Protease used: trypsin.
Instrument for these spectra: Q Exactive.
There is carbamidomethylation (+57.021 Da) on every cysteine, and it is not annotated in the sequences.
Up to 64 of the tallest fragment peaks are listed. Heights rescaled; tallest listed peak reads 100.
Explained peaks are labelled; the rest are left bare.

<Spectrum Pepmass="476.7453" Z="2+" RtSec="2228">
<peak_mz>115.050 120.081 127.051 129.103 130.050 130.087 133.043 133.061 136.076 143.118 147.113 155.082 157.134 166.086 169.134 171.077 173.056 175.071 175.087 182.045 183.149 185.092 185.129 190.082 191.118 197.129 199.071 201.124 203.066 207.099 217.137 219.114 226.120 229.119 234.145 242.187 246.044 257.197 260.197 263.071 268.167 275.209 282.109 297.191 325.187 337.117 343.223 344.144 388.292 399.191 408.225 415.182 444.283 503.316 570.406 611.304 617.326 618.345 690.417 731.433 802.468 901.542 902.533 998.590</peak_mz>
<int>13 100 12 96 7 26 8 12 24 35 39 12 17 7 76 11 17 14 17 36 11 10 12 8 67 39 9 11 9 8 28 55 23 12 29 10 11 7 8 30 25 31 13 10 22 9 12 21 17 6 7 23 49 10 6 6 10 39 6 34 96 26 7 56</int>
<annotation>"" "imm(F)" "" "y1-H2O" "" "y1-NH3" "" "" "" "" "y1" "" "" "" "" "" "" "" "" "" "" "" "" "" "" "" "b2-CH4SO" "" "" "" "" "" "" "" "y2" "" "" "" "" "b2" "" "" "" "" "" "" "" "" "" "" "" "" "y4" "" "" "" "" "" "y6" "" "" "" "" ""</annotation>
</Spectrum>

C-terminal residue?
K = lysine.

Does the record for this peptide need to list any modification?
Yes, the peptide carries oxidation on M2.

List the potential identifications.
DM[Oxidation]FVPISK
Match probability: 0.98